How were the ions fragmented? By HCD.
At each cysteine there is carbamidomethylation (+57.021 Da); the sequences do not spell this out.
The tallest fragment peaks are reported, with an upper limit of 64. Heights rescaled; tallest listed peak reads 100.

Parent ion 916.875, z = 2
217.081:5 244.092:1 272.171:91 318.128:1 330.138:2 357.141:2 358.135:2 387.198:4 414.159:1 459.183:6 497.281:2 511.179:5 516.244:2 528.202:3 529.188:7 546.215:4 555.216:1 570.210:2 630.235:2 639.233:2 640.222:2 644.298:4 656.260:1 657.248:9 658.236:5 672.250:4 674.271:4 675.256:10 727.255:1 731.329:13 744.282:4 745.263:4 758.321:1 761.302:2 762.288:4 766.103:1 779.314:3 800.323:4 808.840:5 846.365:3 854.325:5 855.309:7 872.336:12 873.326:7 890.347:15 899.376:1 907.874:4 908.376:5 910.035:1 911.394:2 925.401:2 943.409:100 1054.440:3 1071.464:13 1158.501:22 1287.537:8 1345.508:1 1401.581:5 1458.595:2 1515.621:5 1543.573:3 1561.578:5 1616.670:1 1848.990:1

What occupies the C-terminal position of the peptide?
That is arginine (R).

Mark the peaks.
217.08 = b2, 244.09 = internal NE, 272.17 = y2, 318.13 = b3, 330.14 = internal TGGN, 357.14 = b4-18, 358.14 = internal GGNE, 387.20 = y3, 414.16 = b5-18, 459.18 = internal NESQ, 516.24 = y4, 528.20 = b6-18, 529.19 = b6-17, 546.22 = b6, 644.30 = y5, 657.25 = b7-18, 658.24 = b7-17, 672.25 = internal PDSQED, 675.26 = b7, 731.33 = y6, 744.28 = b8-18, 745.26 = b8-17, 758.32 = y14^2, 762.29 = b8, 800.32 = y15-17^2, 808.84 = y15^2, 846.37 = y7, 872.34 = b9-18, 873.33 = b9-17, 890.35 = b9, 907.87 = precursor-18^2, 908.38 = precursor-18^2 iso1, 925.40 = y8-18, 943.41 = y8, 1054.44 = y9-17, 1071.46 = y9, 1158.50 = y10, 1287.54 = y11, 1401.58 = y12, 1458.60 = y13, 1515.62 = y14, 1543.57 = b15-18, 1561.58 = b15, 1616.67 = y15

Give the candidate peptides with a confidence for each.
  SETGGNESQPDSQEDPR	almost certain, 99%

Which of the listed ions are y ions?
y2, y3, y4, y5, y6, y7, y8, y9, y10, y11, y12, y13, y14 and y15.